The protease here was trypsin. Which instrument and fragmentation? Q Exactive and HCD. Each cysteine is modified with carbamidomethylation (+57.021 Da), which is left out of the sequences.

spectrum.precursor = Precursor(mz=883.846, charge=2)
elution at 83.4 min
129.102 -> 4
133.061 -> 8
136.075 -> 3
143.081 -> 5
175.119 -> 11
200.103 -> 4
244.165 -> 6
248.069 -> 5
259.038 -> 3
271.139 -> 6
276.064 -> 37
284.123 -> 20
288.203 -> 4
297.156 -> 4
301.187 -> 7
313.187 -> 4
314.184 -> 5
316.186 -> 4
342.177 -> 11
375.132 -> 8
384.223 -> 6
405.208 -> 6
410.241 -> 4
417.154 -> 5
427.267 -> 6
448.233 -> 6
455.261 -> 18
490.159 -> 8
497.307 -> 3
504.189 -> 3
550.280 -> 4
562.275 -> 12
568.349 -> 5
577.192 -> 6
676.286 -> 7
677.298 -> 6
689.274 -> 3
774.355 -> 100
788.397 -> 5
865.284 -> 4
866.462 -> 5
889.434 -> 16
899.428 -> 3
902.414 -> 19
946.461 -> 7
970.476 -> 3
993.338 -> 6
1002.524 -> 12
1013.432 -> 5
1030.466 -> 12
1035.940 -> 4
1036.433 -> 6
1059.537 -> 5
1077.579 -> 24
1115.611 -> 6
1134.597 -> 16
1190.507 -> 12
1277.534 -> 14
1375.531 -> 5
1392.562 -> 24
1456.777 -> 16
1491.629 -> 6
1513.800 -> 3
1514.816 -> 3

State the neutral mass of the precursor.
Subtract 1.00728 from the m/z and multiply the result by 2: 1765.677 Da.

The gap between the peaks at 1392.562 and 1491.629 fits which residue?
The residue matching the gap of 99.067 is valine (V), residue mass 99.068.

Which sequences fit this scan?
DCVDSCQQPDNCLR (99%)

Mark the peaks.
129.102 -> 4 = ?
133.061 -> 8 = ?
136.075 -> 3 = ?
143.081 -> 5 = ?
175.119 -> 11 = y1
200.103 -> 4 = ?
244.165 -> 6 = ?
248.069 -> 5 = a2
259.038 -> 3 = ?
271.139 -> 6 = ?
276.064 -> 37 = b2
284.123 -> 20 = ?
288.203 -> 4 = y2
297.156 -> 4 = ?
301.187 -> 7 = ?
313.187 -> 4 = ?
314.184 -> 5 = ?
316.186 -> 4 = ?
342.177 -> 11 = ?
375.132 -> 8 = b3
384.223 -> 6 = ?
405.208 -> 6 = ?
410.241 -> 4 = ?
417.154 -> 5 = int CQQ
427.267 -> 6 = ?
448.233 -> 6 = y3
455.261 -> 18 = ?
490.159 -> 8 = b4
497.307 -> 3 = ?
504.189 -> 3 = int SCQQ
550.280 -> 4 = ?
562.275 -> 12 = y4
568.349 -> 5 = ?
577.192 -> 6 = b5
676.286 -> 7 = ?
677.298 -> 6 = y5
689.274 -> 3 = ?
774.355 -> 100 = y6
788.397 -> 5 = ?
865.284 -> 4 = b7
866.462 -> 5 = ?
889.434 -> 16 = ?
899.428 -> 3 = ?
902.414 -> 19 = y7
946.461 -> 7 = ?
970.476 -> 3 = ?
993.338 -> 6 = b8
1002.524 -> 12 = ?
1013.432 -> 5 = ?
1030.466 -> 12 = y8
1035.940 -> 4 = ?
1036.433 -> 6 = ?
1059.537 -> 5 = ?
1077.579 -> 24 = ?
1115.611 -> 6 = ?
1134.597 -> 16 = ?
1190.507 -> 12 = y9
1277.534 -> 14 = y10
1375.531 -> 5 = y11-NH3
1392.562 -> 24 = y11
1456.777 -> 16 = ?
1491.629 -> 6 = y12
1513.800 -> 3 = ?
1514.816 -> 3 = ?

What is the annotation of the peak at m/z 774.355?
What appears at m/z 774.355 is y6, namely the last 6 residues (PDNCLR), charge 1+.

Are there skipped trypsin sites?
No site was missed.